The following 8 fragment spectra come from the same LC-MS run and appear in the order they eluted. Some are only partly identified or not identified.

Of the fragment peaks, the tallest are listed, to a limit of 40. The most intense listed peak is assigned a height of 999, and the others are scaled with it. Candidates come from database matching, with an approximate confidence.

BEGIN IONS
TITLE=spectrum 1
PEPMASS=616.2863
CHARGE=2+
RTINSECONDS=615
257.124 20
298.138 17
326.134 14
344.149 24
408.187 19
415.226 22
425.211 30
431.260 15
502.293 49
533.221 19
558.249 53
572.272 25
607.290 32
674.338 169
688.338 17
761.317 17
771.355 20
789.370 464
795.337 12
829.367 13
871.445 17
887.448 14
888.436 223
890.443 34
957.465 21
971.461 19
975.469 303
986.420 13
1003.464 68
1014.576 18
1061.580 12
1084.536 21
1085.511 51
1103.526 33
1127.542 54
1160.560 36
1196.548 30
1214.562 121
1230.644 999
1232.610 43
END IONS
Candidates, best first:
* AGQSVDGDAGNIK (90%)
Precursor error: -21.1 ppm
Matched intensity: 49%
Organism: Periconia digitata
Measured neutral mass: 1230.558 Da
Peak assignments: 257.124 b3, 425.211 b5-H2O, 431.260 y4, 502.293 y5, 558.249 b6, 572.272 y12-NH3++, 607.290 prec-H2O++, 674.338 y7, 771.355 y8-H2O, 789.370 y8, 888.436 y9, 957.465 y10-H2O, 975.469 y10, 1085.511 y11-H2O, 1103.526 y11, 1160.560 y12

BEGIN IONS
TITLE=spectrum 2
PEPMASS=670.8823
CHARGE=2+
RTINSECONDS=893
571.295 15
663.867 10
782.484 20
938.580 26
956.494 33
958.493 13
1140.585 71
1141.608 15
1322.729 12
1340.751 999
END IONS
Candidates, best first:
* LSSDRPLIVGQR (60%)
Measured neutral mass: 1339.750 Da
Peak assignments: 782.484 y7, 938.580 y8

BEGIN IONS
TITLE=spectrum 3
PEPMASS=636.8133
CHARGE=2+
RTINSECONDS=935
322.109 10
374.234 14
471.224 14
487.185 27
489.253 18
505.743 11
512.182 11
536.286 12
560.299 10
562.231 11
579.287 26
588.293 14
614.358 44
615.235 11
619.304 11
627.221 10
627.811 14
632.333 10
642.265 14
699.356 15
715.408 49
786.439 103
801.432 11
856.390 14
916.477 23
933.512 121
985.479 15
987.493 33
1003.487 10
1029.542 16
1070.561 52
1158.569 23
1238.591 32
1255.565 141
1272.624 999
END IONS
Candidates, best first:
* DSHFATTLPQR (99%)
Precursor error: -10.8 ppm
Matched intensity: 74%
Organism: Periconia digitata
Measured neutral mass: 1271.612 Da
Peak assignments: 322.109 b3-H2O, 487.185 b4, 614.358 y5, 627.811 prec-H2O++, 715.408 y6, 786.439 y7, 916.477 y8-NH3, 933.512 y8, 1070.561 y9, 1272.624 prec

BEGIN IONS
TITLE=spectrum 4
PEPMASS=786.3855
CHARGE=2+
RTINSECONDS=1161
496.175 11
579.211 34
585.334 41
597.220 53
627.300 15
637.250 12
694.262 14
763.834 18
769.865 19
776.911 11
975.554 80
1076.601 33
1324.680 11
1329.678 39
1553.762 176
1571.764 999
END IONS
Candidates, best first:
* ENHDTPPPVPALER (60%)
Measured neutral mass: 1570.756 Da
Peak assignments: 496.175 b4, 579.211 b5-H2O, 585.334 y5, 597.220 b5, 975.554 y9, 1076.601 y10, 1571.764 prec

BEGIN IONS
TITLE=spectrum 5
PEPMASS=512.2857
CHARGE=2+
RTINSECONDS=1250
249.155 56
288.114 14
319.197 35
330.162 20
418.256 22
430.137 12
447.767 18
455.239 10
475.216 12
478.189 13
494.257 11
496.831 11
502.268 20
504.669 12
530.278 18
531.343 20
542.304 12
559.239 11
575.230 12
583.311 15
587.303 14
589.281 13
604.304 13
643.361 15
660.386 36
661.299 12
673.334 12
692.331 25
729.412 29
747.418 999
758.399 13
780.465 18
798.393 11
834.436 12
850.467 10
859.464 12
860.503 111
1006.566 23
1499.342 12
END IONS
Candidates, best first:
* YISELVTAK (99%)
Precursor error: -7.8 ppm
Matched intensity: 78%
Organism: Periconia digitata
Measured neutral mass: 1022.557 Da
Peak assignments: 249.155 a2, 319.197 y3, 330.162 ISE internal, 418.256 y4, 475.216 b4-H2O, 531.343 y5, 643.361 y6-NH3, 660.386 y6, 729.412 y7-H2O, 747.418 y7, 860.503 y8

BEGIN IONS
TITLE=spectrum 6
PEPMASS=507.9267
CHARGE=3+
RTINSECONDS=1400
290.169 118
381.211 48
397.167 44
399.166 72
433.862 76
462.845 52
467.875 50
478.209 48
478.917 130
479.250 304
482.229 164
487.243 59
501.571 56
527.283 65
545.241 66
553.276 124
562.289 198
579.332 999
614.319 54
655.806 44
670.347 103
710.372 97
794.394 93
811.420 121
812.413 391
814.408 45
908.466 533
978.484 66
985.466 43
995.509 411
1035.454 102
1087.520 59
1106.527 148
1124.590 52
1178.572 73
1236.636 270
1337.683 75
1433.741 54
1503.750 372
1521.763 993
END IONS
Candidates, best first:
* SPTLQSPTMPHLGR (99%)
Precursor error: -12.3 ppm
Matched intensity: 57%
Organism: Periconia digitata
Measured neutral mass: 1520.758 Da
Peak assignments: 290.169 y5++, 381.211 b4-H2O, 478.917 y13+++, 527.283 b5, 553.276 y10-H2O++, 562.289 y10++, 579.332 y5, 614.319 b6, 710.372 y6, 794.394 b8-H2O, 811.420 y7, 812.413 b8, 908.466 y8, 978.484 y9-NH3, 995.509 y9, 1106.527 y10-NH3, 1236.636 y11, 1337.683 y12

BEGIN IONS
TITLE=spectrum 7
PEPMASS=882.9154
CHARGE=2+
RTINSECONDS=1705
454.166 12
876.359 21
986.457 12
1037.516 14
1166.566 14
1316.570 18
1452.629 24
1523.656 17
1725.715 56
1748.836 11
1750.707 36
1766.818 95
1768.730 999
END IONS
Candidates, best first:
* ETAVEAESTALEC[Carbamidomethyl]NLK (60%)
Measured neutral mass: 1763.816 Da
Peak assignments: no assignments

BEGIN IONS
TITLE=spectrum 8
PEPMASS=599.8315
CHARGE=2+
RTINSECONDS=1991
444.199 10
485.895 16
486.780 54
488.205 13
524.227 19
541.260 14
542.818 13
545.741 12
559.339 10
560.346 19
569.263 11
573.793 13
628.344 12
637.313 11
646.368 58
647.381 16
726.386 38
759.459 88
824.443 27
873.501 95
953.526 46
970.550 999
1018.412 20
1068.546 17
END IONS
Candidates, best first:
* DIPNLSEIAVK (99%)
Precursor error: -10.0 ppm
Matched intensity: 80%
Organism: Periconia digitata
Measured neutral mass: 1197.648 Da
Peak assignments: 541.260 PNLSE internal, 559.339 y5, 646.368 y6, 759.459 y7, 873.501 y8, 953.526 y9-NH3, 970.550 y9

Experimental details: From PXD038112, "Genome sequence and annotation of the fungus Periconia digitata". Derived from Periconia digitata. Digested with trypsin. Spectra from timsTOF Pro.